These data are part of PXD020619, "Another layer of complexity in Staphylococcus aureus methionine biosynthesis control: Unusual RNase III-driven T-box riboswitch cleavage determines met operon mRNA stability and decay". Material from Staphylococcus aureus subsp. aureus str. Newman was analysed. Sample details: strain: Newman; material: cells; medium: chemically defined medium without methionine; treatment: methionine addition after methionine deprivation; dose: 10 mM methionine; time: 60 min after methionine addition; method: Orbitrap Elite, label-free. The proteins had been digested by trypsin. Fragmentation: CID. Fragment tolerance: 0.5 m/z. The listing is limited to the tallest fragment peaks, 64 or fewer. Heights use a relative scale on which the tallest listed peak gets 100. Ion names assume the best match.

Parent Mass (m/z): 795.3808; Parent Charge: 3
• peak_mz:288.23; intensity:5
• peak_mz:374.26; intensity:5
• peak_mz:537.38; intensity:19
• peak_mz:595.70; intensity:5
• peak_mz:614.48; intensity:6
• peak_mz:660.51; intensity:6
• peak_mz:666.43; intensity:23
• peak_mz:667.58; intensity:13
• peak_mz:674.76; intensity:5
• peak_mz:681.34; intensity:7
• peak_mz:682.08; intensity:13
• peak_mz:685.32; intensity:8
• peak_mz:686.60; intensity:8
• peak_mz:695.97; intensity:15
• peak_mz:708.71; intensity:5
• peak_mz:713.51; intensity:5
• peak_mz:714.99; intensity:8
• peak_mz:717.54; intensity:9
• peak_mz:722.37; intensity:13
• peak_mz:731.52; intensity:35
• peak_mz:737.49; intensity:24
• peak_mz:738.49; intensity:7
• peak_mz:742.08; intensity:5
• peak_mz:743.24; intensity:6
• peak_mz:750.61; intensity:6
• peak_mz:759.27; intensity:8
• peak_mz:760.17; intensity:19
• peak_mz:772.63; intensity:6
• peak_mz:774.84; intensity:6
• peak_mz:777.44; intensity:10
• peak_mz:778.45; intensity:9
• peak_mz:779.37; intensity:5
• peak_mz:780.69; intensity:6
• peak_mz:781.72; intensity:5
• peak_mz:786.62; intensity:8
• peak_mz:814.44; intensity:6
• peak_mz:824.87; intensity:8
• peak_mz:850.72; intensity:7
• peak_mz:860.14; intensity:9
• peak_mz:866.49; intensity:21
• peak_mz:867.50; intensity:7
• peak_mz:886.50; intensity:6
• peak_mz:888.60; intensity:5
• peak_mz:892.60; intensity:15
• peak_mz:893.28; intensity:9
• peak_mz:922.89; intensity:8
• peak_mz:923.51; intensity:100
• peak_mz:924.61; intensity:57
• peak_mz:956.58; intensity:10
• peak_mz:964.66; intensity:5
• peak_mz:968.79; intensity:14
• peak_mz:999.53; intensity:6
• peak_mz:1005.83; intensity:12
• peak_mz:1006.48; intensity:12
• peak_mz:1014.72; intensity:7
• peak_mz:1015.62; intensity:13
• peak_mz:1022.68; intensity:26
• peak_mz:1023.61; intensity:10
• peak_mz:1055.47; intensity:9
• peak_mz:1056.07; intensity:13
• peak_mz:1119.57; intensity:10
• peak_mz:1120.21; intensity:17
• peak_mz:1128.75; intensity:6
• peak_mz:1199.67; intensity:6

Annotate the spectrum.
| m/z | ion |
|---|---|
| 374.26 | y(3) +VQK |
| 537.38 | y(4) +Y |
| 666.43 | y(5) +E |
| 737.49 | y(6) +A |
| 866.49 | y(7) +E |
| 923.51 | y(8) +G |
| 1022.68 | y(9) +V |
| 686.60 | y(12)^2+ +ADY |
| 714.99 | y(13)^2+ +G |
| 750.61 | y(14)^2+ +A |
| 614.48 | b(6) |
| 685.32 | b(7) +A |
| 814.44 | b(8) +E |
| 956.58 | b(10) +AA |
| 1199.67 | b(13) +GAD |
| 682.08 | b(14)^2+ +Y |
| 731.52 | b(15)^2+ +V |
| 760.17 | b(16)^2+ +G |
| 860.14 | b(18)^2+ +EA |
| 1005.83 | b(20)^2+ +EY |
| 1055.47 | b(21)^2+ +V |
| 1119.57 | b(22)^2+ +Q |
| 722.37 | b(15)-H2O^2+ |
| 667.58 | y(5) 13C |
| 738.49 | y(6) 13C |
| 1023.61 | y(9) 13C |

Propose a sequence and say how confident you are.
#1 GDKIAEAEAAGADYVGEAEYVQK, probability 99%

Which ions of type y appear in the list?
y3, y4, y5, y6, y7, y8, y9, y12, y13 and y14.

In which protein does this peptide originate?
Large ribosomal subunit protein uL1 (rplA, A6QEJ0), residues 81 to 103.